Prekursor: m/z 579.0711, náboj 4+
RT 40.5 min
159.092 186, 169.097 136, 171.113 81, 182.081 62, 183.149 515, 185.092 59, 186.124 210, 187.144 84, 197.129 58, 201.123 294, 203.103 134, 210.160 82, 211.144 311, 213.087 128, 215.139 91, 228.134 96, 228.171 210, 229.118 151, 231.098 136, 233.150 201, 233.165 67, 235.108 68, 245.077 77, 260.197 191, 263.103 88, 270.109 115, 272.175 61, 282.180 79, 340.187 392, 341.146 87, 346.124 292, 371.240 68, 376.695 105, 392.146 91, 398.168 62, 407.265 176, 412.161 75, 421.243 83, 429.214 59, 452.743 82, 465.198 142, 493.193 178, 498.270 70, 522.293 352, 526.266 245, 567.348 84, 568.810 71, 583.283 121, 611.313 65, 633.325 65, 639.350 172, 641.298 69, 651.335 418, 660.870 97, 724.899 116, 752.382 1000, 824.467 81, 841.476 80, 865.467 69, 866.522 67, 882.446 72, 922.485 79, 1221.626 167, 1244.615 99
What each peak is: 260.197 = y2 +IK | 407.265 = y3 +F | 522.293 = y4 +D | 651.335 = y5 +E | 752.382 = y6 +T | 376.695 = y6^2 | 865.467 = y7 +L | 922.485 = y8 +G | 228.171 = b2 +KV | 567.348 = b5 +PLE | 660.870 = b11^2 | 724.899 = b13^2 +AG | 633.325 = y5-H2O | 452.743 = y8-H2O^2 | 1244.615 = y12-H2O | 210.160 = b2-H2O | 211.144 = b2-NH3 | 171.113 = int. GL | 185.092 = int. PD-CO | 187.144 = int. LT-CO | 197.129 = int. VP | 203.103 = int. TE-CO | 213.087 = int. PD | 215.139 = int. LT | 231.098 = int. TE | 235.108 = int. DF-CO | 245.077 = int. ED | 263.103 = int. DF | 270.109 = int. PDG | 340.187 = int. PLE | 341.146 = int. PDGA | 346.124 = int. TED | 392.146 = int. EDF | 398.168 = int. PDGAG | 429.214 = int. LEW | 493.193 = int. TEDF | 526.266 = int. PLEW | 639.350 = int. PLEWI | 824.467 = int. PLEWIK[Carbamidomethyl] | 159.092 = Imm-W
First choice: KVPLEWIK[Carbamidomethyl]PDGAGLTEDFIK
Match probability: 70%
Neutral mass: 2312.255 Da

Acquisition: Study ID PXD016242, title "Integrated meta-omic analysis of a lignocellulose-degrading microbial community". Sample conditions: organism: SEM1b microbial consortium (Ruminiclostridium thermocellum, Coprothermobacter proteolyticus, Methanothermobacter thermautotrophicus and others); material: cells from culture; medium: spruce cellulose medium; time: 38 h. The enzyme used for digestion was trypsin. Instrument: Q Exactive, HCD.